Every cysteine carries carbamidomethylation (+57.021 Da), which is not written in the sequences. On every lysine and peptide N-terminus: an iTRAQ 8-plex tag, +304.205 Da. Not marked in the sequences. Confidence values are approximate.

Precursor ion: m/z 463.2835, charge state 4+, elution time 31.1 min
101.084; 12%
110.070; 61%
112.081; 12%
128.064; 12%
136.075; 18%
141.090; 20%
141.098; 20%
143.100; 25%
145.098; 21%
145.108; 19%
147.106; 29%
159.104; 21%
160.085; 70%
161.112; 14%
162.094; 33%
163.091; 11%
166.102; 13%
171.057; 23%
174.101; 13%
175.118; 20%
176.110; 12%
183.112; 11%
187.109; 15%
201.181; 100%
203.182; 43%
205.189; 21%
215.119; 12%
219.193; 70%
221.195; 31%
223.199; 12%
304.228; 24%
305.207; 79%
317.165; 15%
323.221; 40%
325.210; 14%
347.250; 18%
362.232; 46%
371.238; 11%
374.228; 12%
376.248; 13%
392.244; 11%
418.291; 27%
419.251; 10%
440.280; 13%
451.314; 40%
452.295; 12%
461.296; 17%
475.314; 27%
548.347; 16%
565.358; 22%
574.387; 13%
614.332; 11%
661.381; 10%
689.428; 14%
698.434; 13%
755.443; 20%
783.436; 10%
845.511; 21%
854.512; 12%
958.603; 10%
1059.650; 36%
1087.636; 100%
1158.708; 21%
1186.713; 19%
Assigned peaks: y1 +K at 451.314; y2 +N at 565.358; b1 +G at 362.232; b2 +L at 475.314; b3 +V at 574.387; b5 +DR at 845.511; b6 +L at 958.603; b7 +E at 1087.636; b8 +V at 1186.713; a8 at 1158.708
Best candidate: GLVDRLEVVNK (99%)
PTMs: only the fixed ones
Theoretical neutral mass: 1849.1247 Da
Mass error: -10.7 ppm
Protein match: Mitochondrial inner membrane m-AAA protease component AFG3L1 (Afg3l1, Q920A7)
Location: 178-188
Species: Mus musculus
Precursor neutral mass: 1849.105 Da
Order taken from the database: D4-R5

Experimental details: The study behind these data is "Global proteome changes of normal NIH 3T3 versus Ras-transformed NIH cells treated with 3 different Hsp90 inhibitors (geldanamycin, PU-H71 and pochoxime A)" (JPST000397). The biological source of the sample is Mus musculus. Recorded for this sample: material: cultured fibroblast cells; time: 24 h treatment; medium: DMEM with 10% fetal bovine serum; mixed in run: normal NIH-3T3 and Ras-transformed NIH-3T3 cells treated with vehicle (DMSO), geldanamycin, PU-H71 or pochoxime A. Peptides were generated by digestion with trypsin. Acquired on TripleTOF 5600.